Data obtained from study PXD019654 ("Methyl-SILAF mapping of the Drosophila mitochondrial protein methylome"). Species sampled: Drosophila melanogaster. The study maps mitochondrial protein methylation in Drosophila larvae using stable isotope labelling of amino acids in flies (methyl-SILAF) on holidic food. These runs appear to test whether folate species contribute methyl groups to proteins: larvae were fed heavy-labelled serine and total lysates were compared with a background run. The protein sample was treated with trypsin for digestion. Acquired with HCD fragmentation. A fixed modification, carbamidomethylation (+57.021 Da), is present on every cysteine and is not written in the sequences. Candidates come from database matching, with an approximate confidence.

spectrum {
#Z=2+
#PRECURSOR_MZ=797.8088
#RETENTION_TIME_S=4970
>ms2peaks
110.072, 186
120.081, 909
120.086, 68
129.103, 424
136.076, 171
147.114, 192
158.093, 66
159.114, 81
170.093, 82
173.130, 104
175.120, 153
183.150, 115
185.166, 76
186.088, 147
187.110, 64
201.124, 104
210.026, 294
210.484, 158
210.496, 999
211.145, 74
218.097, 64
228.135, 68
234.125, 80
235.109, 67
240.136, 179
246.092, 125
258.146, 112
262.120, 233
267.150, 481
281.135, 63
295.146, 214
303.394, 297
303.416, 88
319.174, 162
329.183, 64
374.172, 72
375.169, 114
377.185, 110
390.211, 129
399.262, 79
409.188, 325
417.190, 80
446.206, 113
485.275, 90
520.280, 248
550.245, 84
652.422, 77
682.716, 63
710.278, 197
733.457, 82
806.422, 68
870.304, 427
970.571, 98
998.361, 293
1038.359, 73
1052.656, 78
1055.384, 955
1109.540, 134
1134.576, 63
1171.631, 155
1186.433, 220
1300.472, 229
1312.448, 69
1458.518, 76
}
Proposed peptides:
1) FFNMGQCCCAGSR [99%]
Modifications: only the fixed ones | Formula: C63H95N21O20S4 | Calculated mass: 1593.5945 Da | Precursor mass error: +5.4 ppm | Intensity explained: 48% | Cleavage: one end was not made by the enzyme | Stretches of unproven order: G11-S12
Assigned peaks: 120.081 F immonium, 158.093 y1-NH3, 175.120 y1, 186.088 GQ internal, 218.097 NM-CO internal, 234.125 FN-CO internal, 246.092 NM internal, 262.120 FN internal, 267.150 a2, 295.146 b2, 319.174 y3, 390.211 y4, 409.188 b3, 550.245 y5, 710.278 y6, 870.304 y7, 998.361 y8, 1038.359 y9-NH3, 1055.384 y9, 1186.433 y10, 1300.472 y11